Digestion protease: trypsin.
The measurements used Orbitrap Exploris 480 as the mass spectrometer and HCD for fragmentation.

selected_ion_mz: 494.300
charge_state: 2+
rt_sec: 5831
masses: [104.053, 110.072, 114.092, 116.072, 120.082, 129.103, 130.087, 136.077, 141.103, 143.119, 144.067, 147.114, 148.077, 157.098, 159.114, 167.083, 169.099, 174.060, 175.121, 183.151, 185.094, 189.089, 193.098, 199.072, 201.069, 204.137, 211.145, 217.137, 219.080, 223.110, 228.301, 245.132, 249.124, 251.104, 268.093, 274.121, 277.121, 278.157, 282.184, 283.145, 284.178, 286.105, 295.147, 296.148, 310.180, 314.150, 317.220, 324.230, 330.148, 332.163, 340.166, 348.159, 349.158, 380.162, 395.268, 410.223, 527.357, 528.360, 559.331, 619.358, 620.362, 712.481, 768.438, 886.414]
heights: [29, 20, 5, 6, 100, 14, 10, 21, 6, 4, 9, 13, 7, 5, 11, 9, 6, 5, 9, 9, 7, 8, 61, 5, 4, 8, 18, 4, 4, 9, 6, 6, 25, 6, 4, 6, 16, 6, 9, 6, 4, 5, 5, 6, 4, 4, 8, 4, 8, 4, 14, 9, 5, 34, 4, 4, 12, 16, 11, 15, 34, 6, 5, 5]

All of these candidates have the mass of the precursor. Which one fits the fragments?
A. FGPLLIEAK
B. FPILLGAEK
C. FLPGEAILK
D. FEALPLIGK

D; FEALPLIGK.

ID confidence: 99%
Peak assignments: 120.082 -> imm(F), 129.103 -> y1-H2O, 130.087 -> y1-NH3, 147.114 -> y1, 204.137 -> y2, 249.124 -> a2, 277.121 -> b2, 282.184 -> ALP internal, 317.220 -> y3, 324.230 -> LPL internal, 330.148 -> b3-H2O, 348.159 -> b3, 395.268 -> ALPL internal, 527.357 -> y5